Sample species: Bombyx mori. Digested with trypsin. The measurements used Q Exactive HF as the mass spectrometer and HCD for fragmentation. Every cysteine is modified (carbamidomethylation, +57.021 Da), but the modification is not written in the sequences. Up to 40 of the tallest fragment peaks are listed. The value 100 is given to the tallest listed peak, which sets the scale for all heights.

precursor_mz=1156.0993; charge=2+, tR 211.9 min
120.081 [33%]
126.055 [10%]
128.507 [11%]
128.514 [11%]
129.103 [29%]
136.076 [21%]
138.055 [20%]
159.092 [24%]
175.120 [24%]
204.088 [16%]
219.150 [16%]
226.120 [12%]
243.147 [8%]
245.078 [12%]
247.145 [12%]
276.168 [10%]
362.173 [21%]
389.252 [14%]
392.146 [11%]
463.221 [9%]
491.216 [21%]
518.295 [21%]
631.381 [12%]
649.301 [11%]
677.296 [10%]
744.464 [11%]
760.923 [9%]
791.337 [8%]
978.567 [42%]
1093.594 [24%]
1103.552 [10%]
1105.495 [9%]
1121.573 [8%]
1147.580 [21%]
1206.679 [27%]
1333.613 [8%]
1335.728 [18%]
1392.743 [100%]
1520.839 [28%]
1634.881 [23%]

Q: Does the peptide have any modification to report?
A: Modifications to report: none.

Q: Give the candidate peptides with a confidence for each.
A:
  VFDEWNKGELDSFLIEITR: 0.99

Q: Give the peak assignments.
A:
Imm-F 120.081
Imm-W 159.092
y1 175.120
a2 219.150
internal-NK 243.147
internal-DE 245.078
b2 247.145
y2 276.168
b3 362.173
y3 389.252
internal-FDE 392.146
a4 463.221
b4 491.216
y4 518.295
y5 631.381
a5 649.301
b5 677.296
y6 744.464
y13++ 760.923
b6 791.337
y8 978.567
y9 1093.594
b9 1105.495
p-NH3++ 1147.580
y10 1206.679
b11 1333.613
y11 1335.728
y12 1392.743
y13 1520.839
y14 1634.881

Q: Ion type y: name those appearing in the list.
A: y1, y2, y3, y4, y5, y6, y8, y9, y10, y11, y12, y13 and y14.

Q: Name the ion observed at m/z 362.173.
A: The identity of the m/z 362.173 peak is b3: the first 3 residues (VFD), charge 1+.

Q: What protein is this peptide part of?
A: 6-phosphogluconate dehydrogenase, decarboxylating (733113, Q1HPX8), residues 220 to 238; the same sequence is also encoded elsewhere (other genes: 1).

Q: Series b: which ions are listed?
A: b2, b3, b4, b5, b6, b9 and b11.